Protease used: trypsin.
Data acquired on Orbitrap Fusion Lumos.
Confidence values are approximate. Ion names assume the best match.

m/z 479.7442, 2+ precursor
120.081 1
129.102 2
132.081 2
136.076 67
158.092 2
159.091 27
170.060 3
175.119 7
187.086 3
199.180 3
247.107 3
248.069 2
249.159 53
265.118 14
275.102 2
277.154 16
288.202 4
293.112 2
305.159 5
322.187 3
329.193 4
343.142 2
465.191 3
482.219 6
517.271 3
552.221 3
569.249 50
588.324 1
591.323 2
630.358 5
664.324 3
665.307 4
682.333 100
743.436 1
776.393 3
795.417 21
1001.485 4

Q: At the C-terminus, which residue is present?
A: Arginine, i.e. R.

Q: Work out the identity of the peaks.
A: 120.08 [immonium F] | 136.08 [immonium Y] | 158.09 [y1-NH3+] | 175.12 [y1+] | 248.07 [internal SC[Carbamidomethyl]] | 249.16 [a2+] | 277.15 [b2+] | 305.16 [y2-NH3+] | 322.19 [y2+] | 465.19 [y3-NH3+] | 482.22 [y3+] | 552.22 [y4-NH3+] | 569.25 [y4+] | 664.32 [y5-H2O+] | 665.31 [y5-NH3+] | 682.33 [y5+] | 795.42 [y6+]

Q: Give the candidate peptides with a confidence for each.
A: YLISC[Carbamidomethyl]FR
Conf.: 99%

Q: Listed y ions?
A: y1, y2, y3, y4, y5 and y6.

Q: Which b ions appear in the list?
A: b2.

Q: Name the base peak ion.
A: m/z 682.333 is labelled y5+, which refers to the last 5 residues (ISCFR), charge 1+.